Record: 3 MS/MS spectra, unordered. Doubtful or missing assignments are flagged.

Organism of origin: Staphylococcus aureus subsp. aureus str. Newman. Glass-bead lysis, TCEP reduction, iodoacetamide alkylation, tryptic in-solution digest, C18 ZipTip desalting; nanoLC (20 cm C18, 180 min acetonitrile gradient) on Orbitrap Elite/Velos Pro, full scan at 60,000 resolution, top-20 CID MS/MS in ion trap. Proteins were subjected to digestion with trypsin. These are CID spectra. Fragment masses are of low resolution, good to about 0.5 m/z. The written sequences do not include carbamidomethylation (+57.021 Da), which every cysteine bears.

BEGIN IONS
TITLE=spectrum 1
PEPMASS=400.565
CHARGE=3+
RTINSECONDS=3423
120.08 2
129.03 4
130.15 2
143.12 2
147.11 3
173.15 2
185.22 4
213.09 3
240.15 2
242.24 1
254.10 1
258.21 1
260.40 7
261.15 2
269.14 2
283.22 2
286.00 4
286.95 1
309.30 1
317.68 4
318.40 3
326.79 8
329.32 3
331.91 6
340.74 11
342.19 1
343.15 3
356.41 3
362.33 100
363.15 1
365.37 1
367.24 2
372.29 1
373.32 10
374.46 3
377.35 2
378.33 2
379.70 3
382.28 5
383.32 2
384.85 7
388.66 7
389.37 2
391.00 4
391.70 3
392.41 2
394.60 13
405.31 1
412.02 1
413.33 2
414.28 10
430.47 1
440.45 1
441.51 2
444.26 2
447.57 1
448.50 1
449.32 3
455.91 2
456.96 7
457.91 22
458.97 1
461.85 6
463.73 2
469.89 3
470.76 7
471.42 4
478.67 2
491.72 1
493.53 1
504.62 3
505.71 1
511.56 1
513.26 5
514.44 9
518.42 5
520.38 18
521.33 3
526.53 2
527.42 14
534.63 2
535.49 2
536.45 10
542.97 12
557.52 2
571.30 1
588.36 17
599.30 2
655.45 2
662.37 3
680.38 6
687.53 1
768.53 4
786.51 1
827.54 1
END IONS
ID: DGIKEHFILK
ID confidence: very strong
Competing matches: n/a
Intensity explained: 53%
Taxon: Staphylococcus aureus
Labelled peaks: 147.11 = y1 +K, 373.32 = y3 +IL, 520.38 = y4 +F, 329.32 = y5(2+) +H, 457.91 = y7(2+) +KE, 514.44 = y8(2+) +I, 542.97 = y9(2+) +G, 362.33 = y9(3+), 173.15 = b2 +DG, 680.38 = b6, 340.74 = b6(2+), 470.76 = b8(2+) +FI, 527.42 = b9(2+) +L, 662.37 = b6-H2O, 414.28 = b4 or b7(2+), 394.60 = precursor-H2O(3+), 374.46 = y3 13C, 521.33 = y4 13C

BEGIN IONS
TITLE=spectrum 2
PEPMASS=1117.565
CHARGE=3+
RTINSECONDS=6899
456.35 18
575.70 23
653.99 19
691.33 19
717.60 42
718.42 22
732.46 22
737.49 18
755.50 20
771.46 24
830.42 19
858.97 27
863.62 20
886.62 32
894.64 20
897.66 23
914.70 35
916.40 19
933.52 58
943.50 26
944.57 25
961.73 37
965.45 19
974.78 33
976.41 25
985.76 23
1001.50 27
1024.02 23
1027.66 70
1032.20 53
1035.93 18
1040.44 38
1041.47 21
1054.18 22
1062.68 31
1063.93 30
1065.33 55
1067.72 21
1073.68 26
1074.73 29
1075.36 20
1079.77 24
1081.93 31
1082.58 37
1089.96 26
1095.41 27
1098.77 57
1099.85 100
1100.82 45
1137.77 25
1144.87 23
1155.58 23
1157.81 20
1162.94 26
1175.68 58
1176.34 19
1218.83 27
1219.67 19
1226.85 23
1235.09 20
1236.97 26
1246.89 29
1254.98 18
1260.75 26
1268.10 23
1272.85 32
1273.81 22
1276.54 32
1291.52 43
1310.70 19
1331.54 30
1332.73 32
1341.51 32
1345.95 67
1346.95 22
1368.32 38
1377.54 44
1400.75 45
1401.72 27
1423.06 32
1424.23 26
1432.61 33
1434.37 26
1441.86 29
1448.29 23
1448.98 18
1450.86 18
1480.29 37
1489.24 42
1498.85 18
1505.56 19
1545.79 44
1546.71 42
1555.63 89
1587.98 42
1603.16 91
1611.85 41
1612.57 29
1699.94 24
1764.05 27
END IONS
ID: KLNEINSDIQNMYAENQGLLETDKTIIDK
ID confidence: moderate
Competing matches: KINEINSDIQNMYAENQGLLETDKTIIDK, very weak
Labelled peaks (best match): 717.60 = y6, 933.52 = y8 +TD, 1062.68 = y9 +E, 1175.68 = y10 +L, 1345.95 = y12 +GL, 737.49 = y13(2+) +Q, 1587.98 = y14 +N, 858.97 = y15(2+) +E, 894.64 = y16(2+) +A, 976.41 = y17(2+) +Y, 1098.77 = y19(2+) +NM, 1162.94 = y20(2+) +Q, 1276.54 = y22(2+) +DI, 1377.54 = y24(2+) +NS, 1555.63 = y27(2+) +NEI, 1611.85 = y28(2+) +L, 914.70 = b8, 1027.66 = b9 +I, 1155.58 = b10 +Q, 1400.75 = b12 +NM, 1764.05 = b15 +YAE, 1032.20 = b18(2+) +NQG, 1432.61 = b25(2+), 1603.16 = b28(2+) +IID, 1699.94 = y15-NH3, 1137.77 = b10-H2O, 1079.77 = b19-H2O(2+), 718.42 = y6 13C, 1346.95 = y12 13C, 1401.72 = b12 13C

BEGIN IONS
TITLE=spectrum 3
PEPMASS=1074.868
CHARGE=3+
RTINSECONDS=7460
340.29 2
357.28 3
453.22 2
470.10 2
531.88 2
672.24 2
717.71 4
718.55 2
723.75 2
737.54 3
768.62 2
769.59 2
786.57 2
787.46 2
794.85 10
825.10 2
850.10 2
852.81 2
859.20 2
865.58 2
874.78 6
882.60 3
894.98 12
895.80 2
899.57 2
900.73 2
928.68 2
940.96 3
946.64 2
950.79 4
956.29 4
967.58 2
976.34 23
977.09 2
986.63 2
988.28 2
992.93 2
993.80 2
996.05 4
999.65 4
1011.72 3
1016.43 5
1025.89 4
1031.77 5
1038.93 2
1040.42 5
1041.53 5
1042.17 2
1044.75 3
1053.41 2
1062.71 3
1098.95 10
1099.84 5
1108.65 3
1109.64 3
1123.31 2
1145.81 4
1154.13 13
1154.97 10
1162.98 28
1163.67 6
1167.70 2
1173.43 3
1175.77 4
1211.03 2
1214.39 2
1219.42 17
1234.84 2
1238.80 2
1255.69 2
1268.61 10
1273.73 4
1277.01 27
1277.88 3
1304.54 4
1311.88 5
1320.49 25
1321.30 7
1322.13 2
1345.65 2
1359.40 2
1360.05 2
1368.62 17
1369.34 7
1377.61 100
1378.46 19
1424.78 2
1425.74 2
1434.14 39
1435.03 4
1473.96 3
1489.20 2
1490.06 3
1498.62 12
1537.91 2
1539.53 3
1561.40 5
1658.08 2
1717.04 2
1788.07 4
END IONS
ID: LNEINSDIQNMYAENQGLLETDKTIIDK
ID confidence: moderate
Competing matches: INEINSDIQNMYAENQGLLETDKTIIDK, very weak
Labelled peaks (best match): 1062.71 = y9, 531.88 = y9(2+), 1175.77 = y10 +L, 1473.96 = y13 +QGL, 737.54 = y13(2+), 794.85 = y14(2+) +N, 859.20 = y15(2+) +E, 1788.07 = y16 +A, 976.34 = y17(2+) +Y, 1098.95 = y19(2+) +NM, 1162.98 = y20(2+) +Q, 1219.42 = y21(2+) +I, 1277.01 = y22(2+) +D, 1320.49 = y23(2+) +S, 1377.61 = y24(2+) +N, 1434.14 = y25(2+) +I, 1498.62 = y26(2+) +E, 899.57 = b8, 453.22 = b4-NH3